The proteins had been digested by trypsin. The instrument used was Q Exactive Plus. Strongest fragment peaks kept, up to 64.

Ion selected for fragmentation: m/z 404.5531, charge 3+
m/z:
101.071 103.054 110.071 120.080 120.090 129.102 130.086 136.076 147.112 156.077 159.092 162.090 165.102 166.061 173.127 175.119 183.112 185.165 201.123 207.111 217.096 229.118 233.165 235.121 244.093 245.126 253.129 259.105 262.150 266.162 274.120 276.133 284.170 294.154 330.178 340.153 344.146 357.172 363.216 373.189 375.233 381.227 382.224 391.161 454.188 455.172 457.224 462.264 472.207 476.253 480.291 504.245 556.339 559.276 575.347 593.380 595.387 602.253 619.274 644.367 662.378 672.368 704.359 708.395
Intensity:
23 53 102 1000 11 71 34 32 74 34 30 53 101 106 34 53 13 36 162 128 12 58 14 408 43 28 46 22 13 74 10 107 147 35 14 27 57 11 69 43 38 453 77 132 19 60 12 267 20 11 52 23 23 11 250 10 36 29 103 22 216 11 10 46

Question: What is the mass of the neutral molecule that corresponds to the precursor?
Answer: It is 1210.637 Da, since (m/z − 1.00728) × 3 gives that value.

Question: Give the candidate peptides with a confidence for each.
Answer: FQDLDLVPHK (firm, 99%)

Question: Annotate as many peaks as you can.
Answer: {"imm. F": 120.080, "y3": 381.227, "PH internal": 235.121, "DL-CO internal": 201.123, "y2": 284.170, "b3": 391.161, "b2": 276.133, "b5": 619.274, "imm. H": 110.071, "y1": 147.112, "y2-H2O": 266.162, "y1-H2O": 129.102, "y3-H2O": 363.216, "DL internal": 229.118, "DLD internal": 344.146, "y4": 480.291, "y6": 708.395, "QD internal": 244.093, "y1-NH3": 130.086, "b5-NH3": 602.253, "imm. Q": 101.071, "b4": 504.245, "b2-NH3": 259.105, "y5": 593.380}

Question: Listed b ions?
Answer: b2, b3, b4 and b5.

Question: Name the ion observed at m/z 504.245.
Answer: What appears at m/z 504.245 is b4, namely the first 4 residues (FQDL), charge 1+.

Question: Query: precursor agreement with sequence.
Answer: Expected m/z 404.5522; deviation +2.3 ppm.

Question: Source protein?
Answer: NADH dehydrogenase [ubiquinone] 1 alpha subcomplex subunit 9, mitochondrial (At2g20360, Q9SK66), residues 360 to 369.